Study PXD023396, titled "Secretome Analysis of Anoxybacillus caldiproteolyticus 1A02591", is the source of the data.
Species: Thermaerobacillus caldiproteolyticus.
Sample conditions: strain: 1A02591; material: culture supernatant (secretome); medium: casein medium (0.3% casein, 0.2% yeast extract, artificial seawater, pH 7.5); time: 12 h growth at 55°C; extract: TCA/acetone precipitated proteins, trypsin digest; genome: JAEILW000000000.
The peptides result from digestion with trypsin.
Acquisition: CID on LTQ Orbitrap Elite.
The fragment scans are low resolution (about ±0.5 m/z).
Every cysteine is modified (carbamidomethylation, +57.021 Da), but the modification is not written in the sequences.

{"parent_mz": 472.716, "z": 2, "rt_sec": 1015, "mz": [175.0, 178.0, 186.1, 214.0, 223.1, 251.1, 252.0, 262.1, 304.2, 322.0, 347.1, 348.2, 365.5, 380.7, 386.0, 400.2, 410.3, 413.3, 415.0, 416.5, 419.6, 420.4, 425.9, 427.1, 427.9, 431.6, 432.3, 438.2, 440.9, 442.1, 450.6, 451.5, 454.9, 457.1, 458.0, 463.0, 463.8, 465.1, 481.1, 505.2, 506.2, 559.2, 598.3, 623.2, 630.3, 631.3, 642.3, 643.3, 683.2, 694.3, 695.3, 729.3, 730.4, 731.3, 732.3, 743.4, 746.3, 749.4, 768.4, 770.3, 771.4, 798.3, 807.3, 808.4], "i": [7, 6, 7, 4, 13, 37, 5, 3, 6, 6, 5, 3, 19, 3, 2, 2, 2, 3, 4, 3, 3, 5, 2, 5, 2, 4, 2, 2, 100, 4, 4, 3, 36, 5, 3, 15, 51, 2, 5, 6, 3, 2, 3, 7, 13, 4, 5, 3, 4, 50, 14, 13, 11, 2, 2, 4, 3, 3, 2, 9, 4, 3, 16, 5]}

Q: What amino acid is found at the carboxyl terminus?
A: Arginine (R)

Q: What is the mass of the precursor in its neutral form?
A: 943.417 Da, obtained as 2 × (m/z − 1.00728).

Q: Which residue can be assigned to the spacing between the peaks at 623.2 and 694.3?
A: The two peaks differ by 71.1; this matches alanine (A), residue mass 71.0.

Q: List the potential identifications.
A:
#1 HLAM(+15.99)EGDR (98%)

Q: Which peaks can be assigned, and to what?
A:
175.0 → y1
347.1 → y3
623.2 → y5
694.3 → y6
807.3 → y7
251.1 → b2
598.3 → b5
770.3 → b7
304.2 → b3-H2O
223.1 → a2
463.8 → prec-H2O++
695.3 → y6 13C
771.4 → b7 13C
808.4 → y7 13C